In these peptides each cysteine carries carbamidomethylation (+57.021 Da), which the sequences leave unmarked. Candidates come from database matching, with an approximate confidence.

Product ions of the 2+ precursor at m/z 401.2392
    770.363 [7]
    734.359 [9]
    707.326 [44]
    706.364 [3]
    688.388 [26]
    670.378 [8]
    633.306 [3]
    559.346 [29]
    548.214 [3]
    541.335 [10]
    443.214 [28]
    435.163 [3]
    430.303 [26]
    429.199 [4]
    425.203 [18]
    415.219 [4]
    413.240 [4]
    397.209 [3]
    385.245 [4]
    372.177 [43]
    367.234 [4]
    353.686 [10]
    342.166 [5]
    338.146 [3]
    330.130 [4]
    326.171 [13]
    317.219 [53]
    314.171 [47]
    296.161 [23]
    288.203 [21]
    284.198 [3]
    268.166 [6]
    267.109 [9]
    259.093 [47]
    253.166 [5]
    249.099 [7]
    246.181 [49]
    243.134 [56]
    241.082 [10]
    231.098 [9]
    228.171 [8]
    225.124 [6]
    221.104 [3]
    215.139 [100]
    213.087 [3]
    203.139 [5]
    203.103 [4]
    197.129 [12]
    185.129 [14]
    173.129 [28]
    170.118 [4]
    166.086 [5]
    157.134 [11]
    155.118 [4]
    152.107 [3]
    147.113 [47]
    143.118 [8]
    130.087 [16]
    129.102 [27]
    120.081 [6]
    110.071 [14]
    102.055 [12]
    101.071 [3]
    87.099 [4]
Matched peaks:
ion	m/z
y1	147.113
y2	246.181
y3	317.219
y4	430.303
y5	559.346
y6	688.388
b2	243.134
b3	372.177
y1-H2O	129.102
y1-NH3	130.087
y2-H2O	228.171
y5-H2O	541.335
y6-H2O	670.378
b2-H2O	225.124
a2	215.139
internal-IA-CO	157.134
internal-IA	185.129
internal-EE-CO	231.098
internal-EE-H2O	241.082
internal-EE	259.093
internal-IAV	284.198
internal-EIA-H2O	296.161
internal-EIA	314.171
internal-EIAV	413.240
internal-EEIA	443.214
immonium E	102.055
Sequence: LEEIAVK (confidence 98%)
Molecular formula: C36H64N8O12 | Mass error: -0.7 ppm | Share of listed intensity explained: 70% | Cleavages seen: 6 of 6 | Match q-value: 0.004 | Termini: one end was not made by the enzyme | Residues whose order the peaks leave open: none

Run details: The sample is from Caenorhabditis elegans. Recorded for this sample: strain: syp-4::ha(ie29); gfp::cosa-1(meIs8); genotype: HA-tagged SYP-4, GFP-tagged COSA-1; material: meiotic nuclei from germline; time: young adult (48 hours after L1); medium: peptone-enriched nematode growth medium with E. coli OP50; treatment: bait: anti-HA antibody (SYP-4::HA); extract: anti-HA immunoprecipitation, in-gel digestion. Proteins were subjected to digestion with chymotrypsin.